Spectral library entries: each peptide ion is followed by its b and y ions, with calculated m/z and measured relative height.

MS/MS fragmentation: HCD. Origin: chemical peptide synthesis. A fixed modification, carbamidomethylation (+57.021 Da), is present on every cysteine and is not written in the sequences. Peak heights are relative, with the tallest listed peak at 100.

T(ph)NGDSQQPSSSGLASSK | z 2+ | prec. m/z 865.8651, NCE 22
147.113: 2 = y1+
234.145: 7 = y2+
321.177: 13 = y3+
392.214: 9 = y4+
562.320: 6 = y6+
649.352: 8 = y7+
718.337: 10 = y15++
736.384: 8 = y8+
811.262: 11 = b7+
823.416: 7 = y9+
920.468: 100 = y10+
1048.527: 22 = y11+
1176.585: 9 = y12+
1263.618: 7 = y13+
1378.645: 3 = y14+
1435.666: 3 = y15+

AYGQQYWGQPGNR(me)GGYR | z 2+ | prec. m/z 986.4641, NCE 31
175.119: 35 = y1+
235.108: 56 = b2+
420.188: 77 = b4+
452.225: 37 = y4+
548.246: 83 = b5+
631.313: 22 = y11++
711.310: 53 = b6+
712.845: 26 = y12++
776.874: 24 = y13++
869.414: 100 = y15++
890.459: 80 = y8+
897.389: 71 = b7+
1082.469: 73 = b9+

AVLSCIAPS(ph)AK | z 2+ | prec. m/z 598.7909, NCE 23
147.113: 8 = y1+
171.113: 62 = b2+
284.197: 34 = b3+
371.229: 14 = b4+
385.148: 7 = y3+
413.680: 9 = y7++
457.196: 12 = y8++
482.201: 68 = y4+
513.738: 97 = y9++
531.260: 13 = b5+
553.238: 54 = y5+
563.272: 8 = y10++
644.344: 17 = b6+
666.322: 37 = y6+
715.381: 35 = b7+
826.353: 33 = y7+
913.385: 100 = y8+
1026.469: 61 = y9+

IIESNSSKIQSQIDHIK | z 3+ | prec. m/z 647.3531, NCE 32
147.113: 19 = y1+
227.175: 43 = b2+
260.197: 16 = y2+
356.218: 7 = b3+
397.256: 22 = y3+
512.283: 14 = y4+
594.317: 2 = b11++
605.351: 5 = y10++
648.867: 5 = y11++
749.405: 14 = y13++
792.921: 42 = y14++
840.457: 24 = y7+
840.931: 6 = b15++
857.442: 100 = y15++
859.452: 6 = b8+
913.984: 24 = y16++
968.516: 17 = y8+
1081.600: 16 = y9+
1296.727: 4 = y11+

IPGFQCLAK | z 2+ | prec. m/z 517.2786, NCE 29
147.113: 3 = y1+
211.144: 2 = b2+
218.150: 2 = y2+
460.737: 100 = y8++
491.265: 2 = y4+
619.323: 2 = y5+
703.323: 1 = b6+
766.392: 3 = y6+
823.413: 15 = y7+
920.466: 11 = y8+

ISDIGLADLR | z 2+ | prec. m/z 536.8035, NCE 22
175.119: 2 = y1+
201.123: 30 = b2+
288.203: 17 = y2+
316.150: 38 = b3+
379.232: 1 = y7++
403.230: 7 = y3+
429.234: 19 = b4+
436.745: 4 = y8++
474.267: 23 = y4+
480.261: 3 = y9++
486.256: 10 = b5+
587.351: 16 = y5+
599.340: 7 = b6+
644.373: 100 = y6+
670.377: 2 = b7+
757.457: 17 = y7+
785.404: 5 = b8+
872.484: 44 = y8+
959.516: 35 = y9+